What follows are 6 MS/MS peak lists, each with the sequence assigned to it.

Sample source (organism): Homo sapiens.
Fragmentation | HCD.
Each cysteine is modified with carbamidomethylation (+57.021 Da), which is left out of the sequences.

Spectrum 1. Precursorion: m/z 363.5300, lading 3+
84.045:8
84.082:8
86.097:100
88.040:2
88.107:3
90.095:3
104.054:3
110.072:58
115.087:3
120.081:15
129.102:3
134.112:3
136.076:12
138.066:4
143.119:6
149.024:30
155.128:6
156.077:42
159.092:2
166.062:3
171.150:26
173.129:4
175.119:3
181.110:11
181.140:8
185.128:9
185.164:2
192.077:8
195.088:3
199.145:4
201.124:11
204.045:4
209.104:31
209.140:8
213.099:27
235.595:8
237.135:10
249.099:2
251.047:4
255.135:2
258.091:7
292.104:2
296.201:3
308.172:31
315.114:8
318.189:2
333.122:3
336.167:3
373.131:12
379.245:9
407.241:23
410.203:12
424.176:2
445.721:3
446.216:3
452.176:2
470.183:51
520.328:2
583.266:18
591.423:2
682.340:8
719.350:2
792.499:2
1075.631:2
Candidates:
1. VVAHVLPCGH [secure, 99%]
Peak identities:
84.045:8 = unassigned
84.082:8 = unassigned
86.097:100 = immonium L/I
88.040:2 = unassigned
88.107:3 = unassigned
90.095:3 = unassigned
104.054:3 = unassigned
110.072:58 = immonium H
115.087:3 = unassigned
120.081:15 = unassigned
129.102:3 = unassigned
134.112:3 = unassigned
136.076:12 = unassigned
138.066:4 = y1-H2O
143.119:6 = unassigned
149.024:30 = unassigned
155.128:6 = unassigned
156.077:42 = y1
159.092:2 = unassigned
166.062:3 = unassigned
171.150:26 = a2
173.129:4 = unassigned
175.119:3 = unassigned
181.110:11 = int AH-CO
181.140:8 = unassigned
185.128:9 = unassigned
185.164:2 = unassigned
192.077:8 = unassigned
195.088:3 = y2-H2O
199.145:4 = b2
201.124:11 = unassigned
204.045:4 = unassigned
209.104:31 = int AH
209.140:8 = int HV-CO
213.099:27 = y2
235.595:8 = y4++
237.135:10 = int HV
249.099:2 = unassigned
251.047:4 = unassigned
255.135:2 = unassigned
258.091:7 = int PC
292.104:2 = unassigned
296.201:3 = unassigned
308.172:31 = int VAH
315.114:8 = int PCG
318.189:2 = unassigned
333.122:3 = unassigned
336.167:3 = unassigned
373.131:12 = y3
379.245:9 = a4
407.241:23 = b4
410.203:12 = y7++
424.176:2 = unassigned
445.721:3 = y8++
446.216:3 = unassigned
452.176:2 = y4-H2O
470.183:51 = y4
520.328:2 = unassigned
583.266:18 = y5
591.423:2 = unassigned
682.340:8 = y6
719.350:2 = unassigned
792.499:2 = unassigned
1075.631:2 = unassigned

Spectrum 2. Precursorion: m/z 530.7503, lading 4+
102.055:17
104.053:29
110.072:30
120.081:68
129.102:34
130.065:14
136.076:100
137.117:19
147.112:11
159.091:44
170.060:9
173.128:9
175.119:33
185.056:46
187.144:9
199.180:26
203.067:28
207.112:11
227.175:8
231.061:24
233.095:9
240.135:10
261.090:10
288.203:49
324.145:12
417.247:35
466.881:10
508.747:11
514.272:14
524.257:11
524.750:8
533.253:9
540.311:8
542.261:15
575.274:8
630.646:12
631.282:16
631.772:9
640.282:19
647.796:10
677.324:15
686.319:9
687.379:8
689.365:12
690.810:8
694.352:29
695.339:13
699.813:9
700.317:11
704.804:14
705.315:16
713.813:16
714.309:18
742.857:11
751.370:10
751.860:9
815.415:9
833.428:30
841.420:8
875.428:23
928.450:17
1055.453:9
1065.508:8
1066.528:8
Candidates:
1. DDMEKIWHHSFYNELR [secure, 99%]
Peak identities:
102.055:17 = immonium E
104.053:29 = immonium M
110.072:30 = immonium H
120.081:68 = immonium F
129.102:34 = unassigned
130.065:14 = unassigned
136.076:100 = immonium Y
137.117:19 = unassigned
147.112:11 = unassigned
159.091:44 = immonium W
170.060:9 = unassigned
173.128:9 = unassigned
175.119:33 = y1
185.056:46 = unassigned
187.144:9 = unassigned
199.180:26 = unassigned
203.067:28 = a2
207.112:11 = unassigned
227.175:8 = unassigned
231.061:24 = b2
233.095:9 = int ME-CO
240.135:10 = unassigned
261.090:10 = int ME
288.203:49 = y2
324.145:12 = int WH
417.247:35 = y3
466.881:10 = unassigned
508.747:11 = unassigned
514.272:14 = unassigned
524.257:11 = y8-H2O++
524.750:8 = y8-NH3++
533.253:9 = y8++
540.311:8 = unassigned
542.261:15 = unassigned
575.274:8 = unassigned
630.646:12 = y14+++
631.282:16 = b10-H2O++
631.772:9 = b10-NH3++
640.282:19 = b10++
647.796:10 = unassigned
677.324:15 = y5-NH3
686.319:9 = y10-NH3++
687.379:8 = unassigned
689.365:12 = unassigned
690.810:8 = unassigned
694.352:29 = y5
695.339:13 = unassigned
699.813:9 = unassigned
700.317:11 = unassigned
704.804:14 = b11-H2O++
705.315:16 = unassigned
713.813:16 = b11++
714.309:18 = b6-H2O
742.857:11 = y11-NH3++
751.370:10 = y11++
751.860:9 = unassigned
815.415:9 = y12++
833.428:30 = unassigned
841.420:8 = y6
875.428:23 = unassigned
928.450:17 = y7
1055.453:9 = b8
1065.508:8 = y8
1066.528:8 = unassigned

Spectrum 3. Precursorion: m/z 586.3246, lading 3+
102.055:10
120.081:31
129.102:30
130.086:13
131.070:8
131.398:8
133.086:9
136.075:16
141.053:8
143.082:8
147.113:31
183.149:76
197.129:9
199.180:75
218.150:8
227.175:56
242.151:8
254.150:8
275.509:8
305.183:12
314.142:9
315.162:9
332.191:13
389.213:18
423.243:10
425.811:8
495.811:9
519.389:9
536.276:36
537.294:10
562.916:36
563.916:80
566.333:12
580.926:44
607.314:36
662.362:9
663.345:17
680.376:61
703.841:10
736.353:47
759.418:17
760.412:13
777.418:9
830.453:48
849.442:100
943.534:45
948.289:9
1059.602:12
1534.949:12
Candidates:
1. RLLQSNPVLEAFGNAK [probable, 90%]
Peak identities:
102.055:10 = immonium E
120.081:31 = immonium F
129.102:30 = y1-H2O
130.086:13 = y1-NH3
131.070:8 = unassigned
131.398:8 = unassigned
133.086:9 = unassigned
136.075:16 = unassigned
141.053:8 = unassigned
143.082:8 = unassigned
147.113:31 = y1
183.149:76 = unassigned
197.129:9 = unassigned
199.180:75 = unassigned
218.150:8 = y2
227.175:56 = unassigned
242.151:8 = unassigned
254.150:8 = unassigned
275.509:8 = unassigned
305.183:12 = unassigned
314.142:9 = unassigned
315.162:9 = y3-NH3
332.191:13 = y3
389.213:18 = y4
423.243:10 = unassigned
425.811:8 = unassigned
495.811:9 = unassigned
519.389:9 = unassigned
536.276:36 = y5
537.294:10 = unassigned
562.916:36 = unassigned
563.916:80 = unassigned
566.333:12 = unassigned
580.926:44 = unassigned
607.314:36 = y6
662.362:9 = unassigned
663.345:17 = unassigned
680.376:61 = unassigned
703.841:10 = unassigned
736.353:47 = y7
759.418:17 = unassigned
760.412:13 = unassigned
777.418:9 = unassigned
830.453:48 = unassigned
849.442:100 = y8
943.534:45 = unassigned
948.289:9 = unassigned
1059.602:12 = unassigned
1534.949:12 = unassigned

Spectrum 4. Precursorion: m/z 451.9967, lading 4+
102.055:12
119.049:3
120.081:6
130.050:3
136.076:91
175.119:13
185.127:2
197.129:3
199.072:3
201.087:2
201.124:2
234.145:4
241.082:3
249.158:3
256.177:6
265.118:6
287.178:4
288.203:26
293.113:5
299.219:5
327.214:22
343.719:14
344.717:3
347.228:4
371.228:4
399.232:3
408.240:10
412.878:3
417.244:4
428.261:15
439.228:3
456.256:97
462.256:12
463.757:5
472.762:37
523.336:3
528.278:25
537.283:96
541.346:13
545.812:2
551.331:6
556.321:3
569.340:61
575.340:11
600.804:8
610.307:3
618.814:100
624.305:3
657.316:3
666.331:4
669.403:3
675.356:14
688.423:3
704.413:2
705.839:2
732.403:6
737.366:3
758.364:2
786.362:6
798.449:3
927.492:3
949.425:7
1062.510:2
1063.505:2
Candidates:
1. RVAELYEEELRELR [secure, 99%]
Peak identities:
102.055:12 = immonium E
119.049:3 = unassigned
120.081:6 = b2-NH3++
130.050:3 = unassigned
136.076:91 = immonium Y
175.119:13 = y1
185.127:2 = unassigned
197.129:3 = unassigned
199.072:3 = unassigned
201.087:2 = int AE
201.124:2 = unassigned
234.145:4 = unassigned
241.082:3 = unassigned
249.158:3 = unassigned
256.177:6 = b2
265.118:6 = int YE-CO
287.178:4 = y4++
288.203:26 = y2
293.113:5 = int YE
299.219:5 = a3
327.214:22 = b3
343.719:14 = y5++
344.717:3 = unassigned
347.228:4 = unassigned
371.228:4 = unassigned
399.232:3 = y3-H2O
408.240:10 = y6++
412.878:3 = y9+++
417.244:4 = y3
428.261:15 = a4
439.228:3 = b4-NH3
456.256:97 = b4
462.256:12 = unassigned
463.757:5 = y7-H2O++
472.762:37 = y7++
523.336:3 = unassigned
528.278:25 = y8-H2O++
537.283:96 = y8++
541.346:13 = a5
545.812:2 = unassigned
551.331:6 = b5-H2O
556.321:3 = y4-NH3
569.340:61 = b5
575.340:11 = unassigned
600.804:8 = unassigned
610.307:3 = y9-NH3++
618.814:100 = y9++
624.305:3 = unassigned
657.316:3 = unassigned
666.331:4 = unassigned
669.403:3 = y5-NH3
675.356:14 = y10++
688.423:3 = unassigned
704.413:2 = a6
705.839:2 = unassigned
732.403:6 = b6
737.366:3 = unassigned
758.364:2 = unassigned
786.362:6 = unassigned
798.449:3 = y6-NH3
927.492:3 = y7-NH3
949.425:7 = unassigned
1062.510:2 = unassigned
1063.505:2 = unassigned

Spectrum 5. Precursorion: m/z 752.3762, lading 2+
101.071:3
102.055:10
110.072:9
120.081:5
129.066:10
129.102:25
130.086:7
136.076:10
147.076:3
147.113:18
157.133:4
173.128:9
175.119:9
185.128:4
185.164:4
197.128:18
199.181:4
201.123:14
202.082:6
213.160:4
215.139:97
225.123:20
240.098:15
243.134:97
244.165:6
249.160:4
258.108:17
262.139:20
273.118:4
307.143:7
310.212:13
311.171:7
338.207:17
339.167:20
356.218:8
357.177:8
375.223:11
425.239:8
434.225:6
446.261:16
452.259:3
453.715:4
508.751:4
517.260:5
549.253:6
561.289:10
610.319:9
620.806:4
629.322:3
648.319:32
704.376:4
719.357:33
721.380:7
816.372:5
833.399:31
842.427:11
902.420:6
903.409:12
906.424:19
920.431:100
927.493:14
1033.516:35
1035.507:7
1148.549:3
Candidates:
1. (+42.01)-WELISNASDALDK [probable, 90%]
Peak identities:
101.071:3 = unassigned
102.055:10 = immonium E
110.072:9 = unassigned
120.081:5 = unassigned
129.066:10 = unassigned
129.102:25 = y1-H2O
130.086:7 = y1-NH3
136.076:10 = unassigned
147.076:3 = unassigned
147.113:18 = y1
157.133:4 = unassigned
173.128:9 = unassigned
175.119:9 = unassigned
185.128:4 = unassigned
185.164:4 = unassigned
197.128:18 = unassigned
199.181:4 = unassigned
201.123:14 = unassigned
202.082:6 = unassigned
213.160:4 = unassigned
215.139:97 = unassigned
225.123:20 = unassigned
240.098:15 = unassigned
243.134:97 = unassigned
244.165:6 = unassigned
249.160:4 = unassigned
258.108:17 = unassigned
262.139:20 = y2
273.118:4 = int SNA
307.143:7 = unassigned
310.212:13 = unassigned
311.171:7 = unassigned
338.207:17 = int ELI-H2O
339.167:20 = unassigned
356.218:8 = int ELI
357.177:8 = unassigned
375.223:11 = y3
425.239:8 = unassigned
434.225:6 = unassigned
446.261:16 = y4
452.259:3 = unassigned
453.715:4 = unassigned
508.751:4 = y10-NH3++
517.260:5 = y10++
549.253:6 = unassigned
561.289:10 = y5
610.319:9 = unassigned
620.806:4 = unassigned
629.322:3 = y12-H2O++
648.319:32 = y6
704.376:4 = unassigned
719.357:33 = y7
721.380:7 = unassigned
816.372:5 = y8-NH3
833.399:31 = y8
842.427:11 = unassigned
902.420:6 = y9-H2O
903.409:12 = y9-NH3
906.424:19 = unassigned
920.431:100 = y9
927.493:14 = unassigned
1033.516:35 = y10
1035.507:7 = unassigned
1148.549:3 = unassigned

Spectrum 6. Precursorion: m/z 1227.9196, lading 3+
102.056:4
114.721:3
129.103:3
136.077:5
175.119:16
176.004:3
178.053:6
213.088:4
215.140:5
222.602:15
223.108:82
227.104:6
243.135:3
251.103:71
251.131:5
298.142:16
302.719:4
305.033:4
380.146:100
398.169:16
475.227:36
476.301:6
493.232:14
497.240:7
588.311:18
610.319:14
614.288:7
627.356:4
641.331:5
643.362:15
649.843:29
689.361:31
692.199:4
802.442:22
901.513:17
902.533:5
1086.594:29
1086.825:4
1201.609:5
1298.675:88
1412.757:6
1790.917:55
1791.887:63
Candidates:
1. DFEQEMVRAAASSSPERSYELPDGQVITIGNER [probable, 90%]
Peak identities:
102.056:4 = immonium E
114.721:3 = unassigned
129.103:3 = unassigned
136.077:5 = immonium Y
175.119:16 = y1
176.004:3 = unassigned
178.053:6 = unassigned
213.088:4 = int PD
215.140:5 = int IT
222.602:15 = unassigned
223.108:82 = int SY-CO
227.104:6 = int PE
243.135:3 = int EL
251.103:71 = int SY
251.131:5 = unassigned
298.142:16 = unassigned
302.719:4 = unassigned
305.033:4 = unassigned
380.146:100 = int SYE
398.169:16 = int PDGQ
475.227:36 = y4
476.301:6 = unassigned
493.232:14 = int SYEL
497.240:7 = int PDGQV
588.311:18 = y5
610.319:14 = int PDGQVI
614.288:7 = unassigned
627.356:4 = unassigned
641.331:5 = y12-NH3++
643.362:15 = unassigned
649.843:29 = y12++
689.361:31 = y6
692.199:4 = unassigned
802.442:22 = y7
901.513:17 = y8
902.533:5 = unassigned
1086.594:29 = y10
1086.825:4 = unassigned
1201.609:5 = y11
1298.675:88 = y12
1412.757:6 = unassigned
1790.917:55 = unassigned
1791.887:63 = unassigned